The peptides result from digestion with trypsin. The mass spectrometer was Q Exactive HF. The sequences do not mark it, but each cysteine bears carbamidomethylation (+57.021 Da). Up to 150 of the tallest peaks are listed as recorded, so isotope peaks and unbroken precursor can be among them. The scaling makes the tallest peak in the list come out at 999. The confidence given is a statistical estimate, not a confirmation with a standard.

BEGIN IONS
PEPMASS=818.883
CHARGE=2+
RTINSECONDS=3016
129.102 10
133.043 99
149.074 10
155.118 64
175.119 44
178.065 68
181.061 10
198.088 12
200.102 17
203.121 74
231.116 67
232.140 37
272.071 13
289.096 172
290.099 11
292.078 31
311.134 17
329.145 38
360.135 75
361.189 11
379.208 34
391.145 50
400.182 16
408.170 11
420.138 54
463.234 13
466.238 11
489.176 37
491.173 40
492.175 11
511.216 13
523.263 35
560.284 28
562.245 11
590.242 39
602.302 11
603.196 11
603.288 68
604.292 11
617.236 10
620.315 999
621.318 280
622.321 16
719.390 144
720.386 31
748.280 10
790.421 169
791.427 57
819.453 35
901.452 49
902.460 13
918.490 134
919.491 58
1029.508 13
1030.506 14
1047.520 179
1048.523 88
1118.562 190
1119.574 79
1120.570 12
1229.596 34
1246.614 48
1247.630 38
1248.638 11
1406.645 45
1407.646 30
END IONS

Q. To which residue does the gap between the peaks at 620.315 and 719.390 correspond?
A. Gap of 99.075 observed, consistent with residue mass 99.068 for valine (V).

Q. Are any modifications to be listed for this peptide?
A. No modifications to list.

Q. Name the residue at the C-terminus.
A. Arginine (R).

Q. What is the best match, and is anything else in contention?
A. VMCQAEQAVPGSFGR
Confidence: almost certain

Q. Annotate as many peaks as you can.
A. 133.04 is Imm-C(cam), 175.12 is y1, 200.10 is internal QA, 203.12 is a2, 231.12 is b2, 232.14 is y2, 289.10 is internal CQ, 290.10 is internal CQ iso1, 292.08 is internal MC, 311.13 is internal QAE-H2O, 329.15 is internal QAE, 360.14 is internal CQA, 379.21 is y3, 391.15 is b3, 400.18 is internal AEQA, 420.14 is internal MCQ, 466.24 is y4, 489.18 is internal CQAE, 491.17 is internal MCQA, 492.18 is internal MCQA iso1, 523.26 is y5, 562.25 is a5, 590.24 is b5, 602.30 is y6-H2O, 603.29 is y6-NH3, 604.29 is y6-NH3 iso1, 620.32 is y6, 621.32 is y6 iso1, 622.32 is y6 iso2, 719.39 is y7, 790.42 is y8, 791.43 is y8 iso1, 901.45 is y9-NH3, 902.46 is y9-NH3 iso1, 918.49 is y9, 919.49 is y9 iso1, 1029.51 is y10-H2O, 1030.51 is y10-NH3, 1047.52 is y10, 1048.52 is y10 iso1, 1118.56 is y11, 1119.57 is y11 iso1, 1120.57 is y11 iso2, 1229.60 is y12-NH3, 1246.61 is y12, 1406.65 is y13, 1407.65 is y13 iso1